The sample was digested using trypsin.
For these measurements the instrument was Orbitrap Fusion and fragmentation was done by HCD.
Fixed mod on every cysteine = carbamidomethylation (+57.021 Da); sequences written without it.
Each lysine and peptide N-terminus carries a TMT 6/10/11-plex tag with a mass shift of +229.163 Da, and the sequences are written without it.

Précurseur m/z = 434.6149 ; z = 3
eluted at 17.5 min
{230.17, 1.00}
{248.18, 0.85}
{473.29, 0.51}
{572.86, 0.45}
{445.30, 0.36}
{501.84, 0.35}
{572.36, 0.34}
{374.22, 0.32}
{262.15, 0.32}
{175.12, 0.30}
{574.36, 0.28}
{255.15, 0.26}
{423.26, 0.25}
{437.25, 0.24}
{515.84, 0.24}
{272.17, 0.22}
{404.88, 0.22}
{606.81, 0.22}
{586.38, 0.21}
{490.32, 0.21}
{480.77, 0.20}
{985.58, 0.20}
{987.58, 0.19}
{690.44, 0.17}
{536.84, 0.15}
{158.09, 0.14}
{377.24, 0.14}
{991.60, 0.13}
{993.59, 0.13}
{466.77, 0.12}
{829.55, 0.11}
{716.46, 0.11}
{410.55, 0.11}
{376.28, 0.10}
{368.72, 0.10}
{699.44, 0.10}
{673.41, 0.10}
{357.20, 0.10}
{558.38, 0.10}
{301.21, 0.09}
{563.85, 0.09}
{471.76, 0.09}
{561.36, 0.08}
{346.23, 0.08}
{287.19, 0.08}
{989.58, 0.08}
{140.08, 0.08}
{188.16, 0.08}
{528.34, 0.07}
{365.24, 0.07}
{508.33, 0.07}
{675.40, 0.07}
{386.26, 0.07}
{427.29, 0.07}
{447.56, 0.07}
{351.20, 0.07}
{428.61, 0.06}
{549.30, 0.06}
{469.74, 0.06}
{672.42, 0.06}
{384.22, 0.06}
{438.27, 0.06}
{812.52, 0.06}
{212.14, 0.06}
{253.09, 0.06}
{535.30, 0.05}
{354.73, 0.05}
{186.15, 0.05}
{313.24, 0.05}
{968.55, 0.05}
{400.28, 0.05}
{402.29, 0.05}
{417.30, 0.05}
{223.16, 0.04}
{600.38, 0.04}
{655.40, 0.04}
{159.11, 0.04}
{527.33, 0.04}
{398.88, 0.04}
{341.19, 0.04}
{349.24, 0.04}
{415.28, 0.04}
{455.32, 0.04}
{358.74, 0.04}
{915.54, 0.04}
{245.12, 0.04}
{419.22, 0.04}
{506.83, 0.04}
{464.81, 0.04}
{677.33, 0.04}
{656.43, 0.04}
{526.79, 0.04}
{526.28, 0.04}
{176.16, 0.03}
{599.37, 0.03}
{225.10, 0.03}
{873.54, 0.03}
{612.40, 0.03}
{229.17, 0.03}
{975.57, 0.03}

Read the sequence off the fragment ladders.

The precursor sits at m/z 434.6149 with charge 3+, so the neutral mass is 1300.823 Da.

y series (read from the C-terminus; start 19.018, water plus a proton):
y1 175.12: +156.10 = R
y2 272.17: +97.05 = P
y4 716.46: +444.29 = a gap that could be K(+229.16) + S
y5 829.55: +113.09 = L/I
MH+ minus the last y ion: 472.28 = a gap that could be G + W, or R + S, after taking off the terminal +229.16

Beginning at a proton (1.007), read the b ions from the N-terminus:
b1 287.19: +286.18 = G with the terminal +229.16
b2 374.22: +87.03 = S
b3 473.29: +99.07 = V
b4 586.38: +113.09 = L/I
b5 673.41: +87.03 = S
Spacing between the final b ion and MH+ minus water: 610.41 = an open gap

b 673.41 plus y 272.17 differs from the neutral mass plus two protons by 357.26 = K(+229.16)

Match: GSVLSKPR, calculated mass 1300.823 Da. The ladders do not distinguish L from I.

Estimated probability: 0.99
Labelled peaks:
tag ion	230.17
b3	473.29
a3	445.30
b2	374.22
y1	175.12
y2-NH3	255.15
b6(2+)	515.84
y2	272.17
b4	586.38
y1-NH3	158.09
y5	829.55
y4	716.46
y4-NH3	699.44
b5	673.41
a4	558.38
a2	346.23
b1	287.19
y7(2+)	508.33
prec-H2O(3+)	428.61
y5-NH3	812.52
b5-H2O	655.40
y5(2+)	415.28
y4(2+)	358.74
b6-H2O(2+)	506.83
y6(2+)	464.81
y3-NH3	612.40